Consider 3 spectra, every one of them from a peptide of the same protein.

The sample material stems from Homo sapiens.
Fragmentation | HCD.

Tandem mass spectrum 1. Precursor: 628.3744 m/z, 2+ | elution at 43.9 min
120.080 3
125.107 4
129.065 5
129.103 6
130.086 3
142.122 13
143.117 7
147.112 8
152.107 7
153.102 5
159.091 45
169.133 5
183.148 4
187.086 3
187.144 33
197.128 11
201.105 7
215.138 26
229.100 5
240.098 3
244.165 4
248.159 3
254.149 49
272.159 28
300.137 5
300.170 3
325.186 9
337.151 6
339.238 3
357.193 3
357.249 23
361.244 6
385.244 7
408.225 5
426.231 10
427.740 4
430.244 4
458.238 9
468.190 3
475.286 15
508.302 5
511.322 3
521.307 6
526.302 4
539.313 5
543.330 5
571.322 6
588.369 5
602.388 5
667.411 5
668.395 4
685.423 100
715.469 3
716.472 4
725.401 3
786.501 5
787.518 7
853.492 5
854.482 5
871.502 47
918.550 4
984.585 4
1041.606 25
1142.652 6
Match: LTGLWPINTLK
ID confidence: 99%
Assignments: {"129.103": "y1-H2O", "130.086": "y1-NH3", "147.112": "y1", "159.091": "imm W", "187.144": "a2", "197.128": "b2-H2O", "215.138": "b2", "244.165": "a3", "254.149": "b3-H2O", "272.159": "b3", "300.170": "internal LW", "325.186": "internal PIN", "357.193": "internal GLW", "357.249": "a4", "361.244": "y3", "385.244": "b4", "426.231": "internal PINT", "427.740": "y7-NH3²⁺", "458.238": "internal TGLW", "475.286": "y4", "521.307": "y9²⁺", "539.313": "internal PINTL", "543.330": "a5", "571.322": "b5", "588.369": "y5", "667.411": "y6-H2O", "668.395": "y6-NH3", "685.423": "y6", "853.492": "y7-H2O", "854.482": "y7-NH3", "871.502": "y7", "984.585": "y8", "1041.606": "y9", "1142.652": "y10"}

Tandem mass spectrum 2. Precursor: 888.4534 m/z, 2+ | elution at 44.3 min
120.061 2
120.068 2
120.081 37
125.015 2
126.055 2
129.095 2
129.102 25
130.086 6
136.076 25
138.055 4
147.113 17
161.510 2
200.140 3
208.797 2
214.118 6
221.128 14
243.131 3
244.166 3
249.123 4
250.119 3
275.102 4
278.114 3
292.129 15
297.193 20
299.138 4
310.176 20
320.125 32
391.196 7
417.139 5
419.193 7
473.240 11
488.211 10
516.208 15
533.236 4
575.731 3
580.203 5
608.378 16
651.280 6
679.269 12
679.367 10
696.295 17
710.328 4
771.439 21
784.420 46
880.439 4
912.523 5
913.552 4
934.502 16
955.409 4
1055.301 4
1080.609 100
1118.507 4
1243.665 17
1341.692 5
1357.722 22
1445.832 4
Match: N(+0.98)GFVNYPAKPTLYYK
ID confidence: 99%
Assignments: {"120.081": "imm F", "129.102": "y1-H2O", "130.086": "y1-NH3", "136.076": "imm Y", "147.113": "y1", "200.140": "internal AK", "214.118": "internal VN", "250.119": "internal NY-CO", "278.114": "internal NY", "292.129": "a3", "297.193": "internal PAK", "310.176": "y2", "320.125": "b3", "391.196": "a4", "419.193": "b4", "473.240": "y3", "516.208": "b5-NH3", "533.236": "b5", "608.378": "internal PAKPTL", "679.269": "b6-NH3", "679.367": "y11²⁺", "696.295": "b6", "784.420": "y6", "912.523": "y7", "1080.609": "y9", "1243.665": "y10", "1357.722": "y11"}

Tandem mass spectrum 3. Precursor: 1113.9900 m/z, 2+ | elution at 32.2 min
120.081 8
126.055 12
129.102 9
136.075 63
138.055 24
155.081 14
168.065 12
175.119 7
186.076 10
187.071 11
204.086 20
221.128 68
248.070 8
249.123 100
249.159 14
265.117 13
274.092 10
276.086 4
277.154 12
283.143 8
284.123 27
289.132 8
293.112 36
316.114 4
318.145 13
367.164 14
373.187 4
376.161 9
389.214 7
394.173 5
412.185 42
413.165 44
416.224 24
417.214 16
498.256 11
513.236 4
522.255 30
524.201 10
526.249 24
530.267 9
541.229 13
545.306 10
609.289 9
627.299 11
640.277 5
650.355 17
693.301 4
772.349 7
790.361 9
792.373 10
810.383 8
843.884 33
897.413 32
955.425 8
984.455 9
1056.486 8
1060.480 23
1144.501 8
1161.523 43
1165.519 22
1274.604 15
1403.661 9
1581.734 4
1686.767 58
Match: TFYEPGEEITYSC(+57.02)KPGYVS
ID confidence: 90%
Assignments: {"120.081": "imm F", "136.075": "imm Y", "155.081": "internal PG", "187.071": "internal GE", "221.128": "a2", "248.070": "internal SC(+57.02)", "249.123": "b2", "265.117": "internal TY", "284.123": "internal EPG", "289.132": "internal C(+57.02)K", "293.112": "internal YE", "316.114": "internal GEE", "318.145": "internal PGY", "394.173": "b3-H2O", "412.185": "b3", "413.165": "internal EPGE", "417.214": "internal PGYV", "513.236": "a4", "522.255": "y5", "526.249": "internal PGEEI", "541.229": "b4", "627.299": "internal PGEEIT", "650.355": "y6", "792.373": "y7-H2O", "810.383": "y7", "843.884": "y15²⁺", "897.413": "y8", "1060.480": "y9", "1144.501": "y10-NH3", "1161.523": "y10", "1274.604": "y11", "1403.661": "y12", "1686.767": "y15"}

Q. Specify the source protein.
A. Beta-2-glycoprotein 1 (APOH, P02749).

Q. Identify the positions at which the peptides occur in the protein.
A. TFYEPGEEITYSCKPGYVS (39-57), LTGLWPINTLK (68-78), NGFVNYPAKPTLYYK (213-227).

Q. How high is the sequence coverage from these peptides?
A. They account for 45 of the protein's 345 residues (13%).